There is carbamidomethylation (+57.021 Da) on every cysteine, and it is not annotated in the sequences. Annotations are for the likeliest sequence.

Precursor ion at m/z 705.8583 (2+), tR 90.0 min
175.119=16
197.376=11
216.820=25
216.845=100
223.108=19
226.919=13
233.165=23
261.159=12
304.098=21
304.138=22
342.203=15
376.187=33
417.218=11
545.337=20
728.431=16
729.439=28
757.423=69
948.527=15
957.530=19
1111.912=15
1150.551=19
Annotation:
m/z 175.119: y_1 +R
m/z 545.337: y_5
m/z 757.423: y_7 +PD
m/z 1150.551: y_10 +DMF
m/z 261.159: b_2 +FL
m/z 376.187: b_3 +D
m/z 233.165: a_2
First choice: FLDMFPDASLVR 0.90
Calculated mass: 1409.7013 Da; Mass error: +0.5 ppm; Share of listed intensity explained: 37%; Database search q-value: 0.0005; Protein's organism: Bos taurus

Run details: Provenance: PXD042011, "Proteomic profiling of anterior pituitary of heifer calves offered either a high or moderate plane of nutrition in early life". Source organism: Bos taurus. The sample: material: anterior pituitary; treatment: high plane of nutrition; time: 21 weeks of age. enzyme=trypsin. Recorded with HCD fragmentation (instrument: Q Exactive HF).